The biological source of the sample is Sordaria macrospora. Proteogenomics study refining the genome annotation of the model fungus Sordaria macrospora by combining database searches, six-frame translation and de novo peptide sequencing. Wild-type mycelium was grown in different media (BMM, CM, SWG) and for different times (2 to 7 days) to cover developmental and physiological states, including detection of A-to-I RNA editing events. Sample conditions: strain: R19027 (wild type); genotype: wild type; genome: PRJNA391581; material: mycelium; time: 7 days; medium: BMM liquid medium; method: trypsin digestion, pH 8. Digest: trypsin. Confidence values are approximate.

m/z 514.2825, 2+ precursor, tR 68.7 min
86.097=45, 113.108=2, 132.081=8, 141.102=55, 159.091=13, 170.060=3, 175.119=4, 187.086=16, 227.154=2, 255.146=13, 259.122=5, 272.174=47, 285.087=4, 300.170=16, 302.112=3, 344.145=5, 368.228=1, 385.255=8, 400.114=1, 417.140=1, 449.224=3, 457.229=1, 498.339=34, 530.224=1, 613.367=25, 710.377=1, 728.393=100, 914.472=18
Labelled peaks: [(86.097, "Imm-L/I"), (159.091, "Imm-W"), (175.119, "y1+"), (255.146, "y2-NH3+"), (272.174, "y2+"), (300.170, "b2+"), (302.112, "internal WD"), (344.145, "internal DDL"), (368.228, "y3-NH3+"), (385.255, "y3+"), (417.140, "internal WDD"), (449.224, "y7-NH3++"), (457.229, "internal DDLL"), (498.339, "y4+"), (530.224, "b4+"), (613.367, "y5+"), (710.377, "y6-H2O+"), (728.393, "y6+"), (914.472, "y7+")]
Suggested sequence: LWDDLLPR (99%)
Modified residues: none
Monoisotopic mass: 1026.5498 Da
Mass error: +0.6 ppm
Bonds covered: 7 of 7
Species: Sordaria macrospora
Observed mass: 1026.550 Da
Order not shown by the fragments: none